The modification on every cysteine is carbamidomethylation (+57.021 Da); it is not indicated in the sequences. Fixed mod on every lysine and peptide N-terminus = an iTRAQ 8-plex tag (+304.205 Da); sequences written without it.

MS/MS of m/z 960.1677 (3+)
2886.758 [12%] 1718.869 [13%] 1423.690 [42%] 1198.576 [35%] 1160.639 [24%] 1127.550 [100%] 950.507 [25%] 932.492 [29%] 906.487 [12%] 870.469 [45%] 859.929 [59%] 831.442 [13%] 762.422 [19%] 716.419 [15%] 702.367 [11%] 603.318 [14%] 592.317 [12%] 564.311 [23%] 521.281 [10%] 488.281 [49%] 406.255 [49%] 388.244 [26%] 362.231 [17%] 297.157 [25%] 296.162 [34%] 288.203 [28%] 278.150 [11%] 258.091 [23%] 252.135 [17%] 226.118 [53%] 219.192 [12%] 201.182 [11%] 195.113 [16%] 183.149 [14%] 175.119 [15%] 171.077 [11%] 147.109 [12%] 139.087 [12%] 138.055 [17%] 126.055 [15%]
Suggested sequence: TPTSASTPIPPTPQAPCPAVDAEIR, probability 99%
Modified residues: only the fixed ones; Intensity explained: 75%; Bonds covered: 13 of 24; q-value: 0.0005; Species: Capra hircus; Measured neutral mass: 2877.481 Da
Marked peaks: 175.119 = y1, 288.203 = y2, 488.281 = y4, 603.318 = y5, 702.367 = y6, 870.469 = y8, 1127.550 = y10, 1198.576 = y11, 1423.690 = y13, 1718.869 = y16, 859.929 = y16++, 406.255 = b1, 762.422 = b5, 950.507 = b7, 1160.639 = b9, 831.442 = b6-H2O, 932.492 = b7-H2O, 195.113 = internal PP, 226.118 = internal PQ, 258.091 = internal PC, 278.150 = internal PPT-H2O, 296.162 = internal PPT, 297.157 = internal PQA

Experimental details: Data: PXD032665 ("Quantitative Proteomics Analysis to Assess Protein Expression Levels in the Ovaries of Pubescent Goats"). In terms of species, the sample is from Capra hircus. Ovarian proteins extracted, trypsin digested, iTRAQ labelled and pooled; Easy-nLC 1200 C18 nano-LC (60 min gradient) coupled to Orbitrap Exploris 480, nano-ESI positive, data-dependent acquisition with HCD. The proteins were cleaved with trypsin.